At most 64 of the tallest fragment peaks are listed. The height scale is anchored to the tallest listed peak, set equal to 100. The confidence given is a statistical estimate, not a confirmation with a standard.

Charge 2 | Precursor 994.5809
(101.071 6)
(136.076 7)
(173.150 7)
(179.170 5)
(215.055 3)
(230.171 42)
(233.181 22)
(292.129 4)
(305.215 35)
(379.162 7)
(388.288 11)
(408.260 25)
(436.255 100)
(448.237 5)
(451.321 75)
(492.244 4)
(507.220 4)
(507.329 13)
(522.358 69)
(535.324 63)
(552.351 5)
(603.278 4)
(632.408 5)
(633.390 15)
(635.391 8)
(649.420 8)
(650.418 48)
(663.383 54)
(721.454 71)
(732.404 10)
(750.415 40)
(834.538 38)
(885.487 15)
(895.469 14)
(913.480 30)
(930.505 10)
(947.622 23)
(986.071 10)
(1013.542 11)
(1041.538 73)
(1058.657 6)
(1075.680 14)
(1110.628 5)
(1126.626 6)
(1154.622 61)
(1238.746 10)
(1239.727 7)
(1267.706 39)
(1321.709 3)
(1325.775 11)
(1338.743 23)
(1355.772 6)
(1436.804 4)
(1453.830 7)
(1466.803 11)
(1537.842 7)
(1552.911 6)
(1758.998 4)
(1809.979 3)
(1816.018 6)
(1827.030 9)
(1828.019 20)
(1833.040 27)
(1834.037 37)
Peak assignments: 101.071 Imm-Q, 136.076 Imm-Y, 292.129 YQ internal, 305.215 cleaved tag, 379.162 QSY internal, 408.260 a1, 436.255 b1, 451.321 y1, 492.244 SYQL internal, 507.220 QSYQ internal, 507.329 a2, 522.358 y2, 535.324 b2, 632.408 y3-H2O, 633.390 y3-NH3, 635.391 a3, 650.418 y3, 663.383 b3, 721.454 y4, 732.404 b4-H2O, 750.415 b4, 834.538 y5, 885.487 a5, 895.469 b5-H2O, 913.480 b5, 947.622 y6, 986.071 p-NH3^2+, 1013.542 a6, 1041.538 b6, 1058.657 y7-NH3, 1075.680 y7, 1126.626 a7, 1154.622 b7, 1238.746 y8, 1267.706 b8, 1321.709 b9-NH3, 1325.775 y9, 1338.743 b9, 1436.804 y10-NH3, 1453.830 y10, 1466.803 b10, 1537.842 b11, 1552.911 y11
Proposed peptides: {"(tmtpro)-MVQSYQLLAQAK(tmtpro)": "almost certain"}
Modified residues: a TMTpro tag on the N-terminus and a TMTpro tag on K12; Molecular formula: C77[13C]14H152N18[15N]4O24S; Precursor mass error: +2.6 ppm; Share of listed intensity explained: 82%; Backbone bonds with an ion: 11 of 11; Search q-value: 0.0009; Protein: Protein furry homolog-like (FRYL, O94915); Protein's organism: Homo sapiens; Measured neutral mass: 1987.147 Da; Stretches of unproven order: none

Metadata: Species: Homo sapiens. The sample: material: cells; health: childhood B cell precursor acute lymphoblastic leukemia; extract: soluble protein after heat treatment; fraction: 56. Proteolytic enzyme: trypsin. Instrument = Q Exactive HF; fragmentation = HCD.